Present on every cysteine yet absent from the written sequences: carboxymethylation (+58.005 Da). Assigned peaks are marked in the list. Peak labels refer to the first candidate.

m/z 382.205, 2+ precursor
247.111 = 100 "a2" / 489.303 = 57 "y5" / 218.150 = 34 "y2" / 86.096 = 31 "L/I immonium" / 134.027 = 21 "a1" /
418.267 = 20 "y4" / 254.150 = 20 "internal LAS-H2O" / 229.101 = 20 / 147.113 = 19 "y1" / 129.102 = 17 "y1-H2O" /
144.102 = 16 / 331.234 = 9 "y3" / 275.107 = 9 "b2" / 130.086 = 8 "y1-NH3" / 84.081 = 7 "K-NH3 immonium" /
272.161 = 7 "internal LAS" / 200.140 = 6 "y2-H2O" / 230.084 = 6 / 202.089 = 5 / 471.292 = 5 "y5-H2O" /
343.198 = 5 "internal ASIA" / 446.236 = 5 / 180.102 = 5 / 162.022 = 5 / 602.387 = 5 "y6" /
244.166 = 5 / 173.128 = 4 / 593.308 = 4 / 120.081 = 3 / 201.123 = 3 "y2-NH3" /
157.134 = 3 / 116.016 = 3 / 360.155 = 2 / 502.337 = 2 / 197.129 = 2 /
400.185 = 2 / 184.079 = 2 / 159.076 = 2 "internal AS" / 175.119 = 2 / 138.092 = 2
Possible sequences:
1) CLASIAK | 99%
Modifications: only the fixed ones
Explained intensity: 80%
Protein match: Serotransferrin (TF, Q29443)
Position in protein: 663-669
Taxon: Bos taurus
Measured neutral mass: 762.395 Da
Residues the ladder does not order: none

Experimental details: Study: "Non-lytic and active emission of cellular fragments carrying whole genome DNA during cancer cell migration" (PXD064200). Organism: Mus musculus. The digesting enzyme was trypsin. Note that the instrument was Orbitrap Fusion.